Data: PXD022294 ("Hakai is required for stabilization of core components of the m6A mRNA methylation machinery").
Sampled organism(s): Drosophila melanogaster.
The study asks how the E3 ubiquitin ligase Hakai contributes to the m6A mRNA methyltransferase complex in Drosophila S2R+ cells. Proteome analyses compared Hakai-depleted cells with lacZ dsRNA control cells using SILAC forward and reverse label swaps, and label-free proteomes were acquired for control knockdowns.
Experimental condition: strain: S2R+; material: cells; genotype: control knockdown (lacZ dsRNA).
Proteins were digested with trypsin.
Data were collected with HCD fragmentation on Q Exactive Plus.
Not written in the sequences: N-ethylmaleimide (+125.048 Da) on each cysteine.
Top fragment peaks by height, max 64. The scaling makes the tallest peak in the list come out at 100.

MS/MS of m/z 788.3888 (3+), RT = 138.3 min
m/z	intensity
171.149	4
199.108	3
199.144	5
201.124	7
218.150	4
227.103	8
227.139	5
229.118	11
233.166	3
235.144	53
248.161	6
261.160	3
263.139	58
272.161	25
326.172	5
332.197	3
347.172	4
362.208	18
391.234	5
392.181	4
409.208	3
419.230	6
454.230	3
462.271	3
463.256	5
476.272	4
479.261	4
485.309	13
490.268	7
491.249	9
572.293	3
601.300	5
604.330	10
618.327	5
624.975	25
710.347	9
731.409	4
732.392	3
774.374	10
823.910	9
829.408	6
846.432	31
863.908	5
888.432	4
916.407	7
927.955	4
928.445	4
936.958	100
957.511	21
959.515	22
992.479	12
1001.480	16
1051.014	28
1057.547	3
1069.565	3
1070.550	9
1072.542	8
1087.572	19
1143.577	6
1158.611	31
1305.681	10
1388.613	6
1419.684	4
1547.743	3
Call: YVVEPEVQFEAN(+0.98)GGRSDGPLAK [99%]
Modifications: deamidation on N12
Formula: C104H159N27O36
Theoretical neutral mass: 2362.1441 Da
Share of listed intensity explained: 62%
Bonds covered: 12 of 21
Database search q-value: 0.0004
From protein: UDP-glucose:glycoprotein glucosyltransferase (Uggt, Q09332)
Location: 1019-1040
Organism: Drosophila melanogaster
Measured neutral mass: 2362.145 Da
Order taken from the database: Y1-V2, F9-E10, G13-D17, G18-L20, A21-K22
Marked peaks: 936.958 y18^2+; 263.139 b2; 235.144 a2; 1051.014 y20^2+; 957.511 y10; 362.208 b3; 1001.480 y19^2+; 485.309 y5; 992.479 y19-H2O^2+; 229.118 int. VE; 774.374 y15^2+; 823.910 y16^2+; 710.347 y14^2+; 491.249 b4; 1072.542 y11; 227.103 int. EP; 201.124 y2-NH3; 1143.577 y12; 326.172 int. VEP; 463.256 a4; 199.144 int. VV; 601.300 int. PEVQF; 928.445 y18-NH3^2+; 171.149 int. VV-CO; 479.261 y10^2+; 888.432 y17^2+; 218.150 y2; 927.955 y18-H2O^2+; 1419.684 y14; 199.108 int. EP-CO; 454.230 int. PEVQ; 572.293 y12^2+; 1547.743 y15